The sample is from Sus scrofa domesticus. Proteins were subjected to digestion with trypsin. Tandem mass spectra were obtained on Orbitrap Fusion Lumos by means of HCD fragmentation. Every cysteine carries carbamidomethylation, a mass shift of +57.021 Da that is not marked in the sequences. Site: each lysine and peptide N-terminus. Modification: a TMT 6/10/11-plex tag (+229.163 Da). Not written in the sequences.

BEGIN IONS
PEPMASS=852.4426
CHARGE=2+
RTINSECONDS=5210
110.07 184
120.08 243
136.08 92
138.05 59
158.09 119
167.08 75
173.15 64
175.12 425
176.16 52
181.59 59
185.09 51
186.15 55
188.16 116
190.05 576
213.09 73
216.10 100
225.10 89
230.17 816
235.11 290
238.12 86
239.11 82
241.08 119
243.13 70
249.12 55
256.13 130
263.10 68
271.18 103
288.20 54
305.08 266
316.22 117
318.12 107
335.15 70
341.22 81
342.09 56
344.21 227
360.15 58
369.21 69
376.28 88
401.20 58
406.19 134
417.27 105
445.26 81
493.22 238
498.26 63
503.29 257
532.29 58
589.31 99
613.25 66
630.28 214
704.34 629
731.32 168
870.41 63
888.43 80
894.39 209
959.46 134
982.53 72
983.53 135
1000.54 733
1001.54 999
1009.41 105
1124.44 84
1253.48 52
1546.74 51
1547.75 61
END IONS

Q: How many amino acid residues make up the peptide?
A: 14 residues in total.

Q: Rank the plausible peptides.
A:
- NTSGDPSALESQIR (0.99)

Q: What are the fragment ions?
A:
- y(1)+ +R, 175.12
- y(2)+ +I, 288.20
- y(4)+ +SQ, 503.29
- y(9)+, 1000.54
- b(1)+ +N, 344.21
- b(2)+ +T, 445.26
- b(3)+ +S, 532.29
- b(4)+ +G, 589.31
- b(5)+ +D, 704.34
- b(7)+ +PS, 888.43
- b(8)+ +A, 959.46
- y(1)-NH3+, 158.09
- y(2)-NH3+, 271.18
- y(9)-H2O+, 982.53
- b(7)-H2O+, 870.41
- a(1)+, 316.22
- a(2)+, 417.27
- internal PSA-H2O, 238.12
- internal PSA, 256.13
- internal PSAL, 369.21
- internal SALE, 401.20
- internal PSALE, 498.26
- tag ion, 230.17

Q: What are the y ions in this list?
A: y1, y2, y4 and y9.

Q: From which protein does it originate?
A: Nesprin-1 (A0A480VIL0), residues 8347 to 8360; the same sequence is also encoded elsewhere (other genes: 30).

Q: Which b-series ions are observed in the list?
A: b1, b2, b3, b4, b5, b7 and b8.

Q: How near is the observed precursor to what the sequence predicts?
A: From the calculated m/z, 852.4417, an error of +1.0 ppm follows.